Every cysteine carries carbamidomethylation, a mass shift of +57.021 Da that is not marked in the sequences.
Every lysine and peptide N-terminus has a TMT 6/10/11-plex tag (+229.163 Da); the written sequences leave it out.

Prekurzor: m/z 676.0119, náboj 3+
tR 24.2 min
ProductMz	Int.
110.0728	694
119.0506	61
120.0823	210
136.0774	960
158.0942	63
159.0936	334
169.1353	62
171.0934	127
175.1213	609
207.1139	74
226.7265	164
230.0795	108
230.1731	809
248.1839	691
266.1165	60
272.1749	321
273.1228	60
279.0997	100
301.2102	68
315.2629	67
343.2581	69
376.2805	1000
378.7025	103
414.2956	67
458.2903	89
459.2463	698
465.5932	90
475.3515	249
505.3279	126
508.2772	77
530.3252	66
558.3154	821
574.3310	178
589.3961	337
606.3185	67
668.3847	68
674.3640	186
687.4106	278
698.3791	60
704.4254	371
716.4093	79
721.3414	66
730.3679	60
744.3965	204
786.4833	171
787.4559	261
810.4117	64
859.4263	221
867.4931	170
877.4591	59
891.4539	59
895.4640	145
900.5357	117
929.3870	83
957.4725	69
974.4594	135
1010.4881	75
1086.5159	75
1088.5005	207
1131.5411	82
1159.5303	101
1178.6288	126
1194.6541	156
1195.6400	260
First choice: GGDVWDDGGAYDNVK - 99%
Modified residues: only the fixed ones
Precursor error: +14.5 ppm
Explained intensity: 52%
Backbone bonds with an ion: 11 of 14
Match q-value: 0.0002
Neutral mass: 2025.014 Da
Residues whose order the peaks leave open: G1-D3
Marked peaks:
y1: 376.2805
y2: 475.3515
y3: 589.3961
y4: 704.4254
y5: 867.4931
b3: 459.2463
b4: 558.3154
b5: 744.3965
b6: 859.4263
b7: 974.4594
b9: 1088.5005
b10: 1159.5303
a4: 530.3252
a5: 716.4093
a10: 1131.5411
internal DN: 230.0795
internal YD: 279.0997
Imm-Y: 136.0774
Imm-W: 159.0936
tag ion: 230.1731
Probable co-eluting peptide: LDSEIIYDR [z=2] - y1 175.1213, b2 458.2903, b4 674.3640, b5 787.4559, y7 895.4640, b6 900.5357, y8 1010.4881, b8 1178.6288

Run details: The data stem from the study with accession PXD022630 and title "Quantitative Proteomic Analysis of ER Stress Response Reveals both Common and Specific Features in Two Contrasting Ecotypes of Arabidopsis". Organism: Arabidopsis thaliana. Recorded for this sample: material: whole seedlings. The enzyme used for digestion was trypsin. Fragment spectra were generated by HCD and measured on Q Exactive.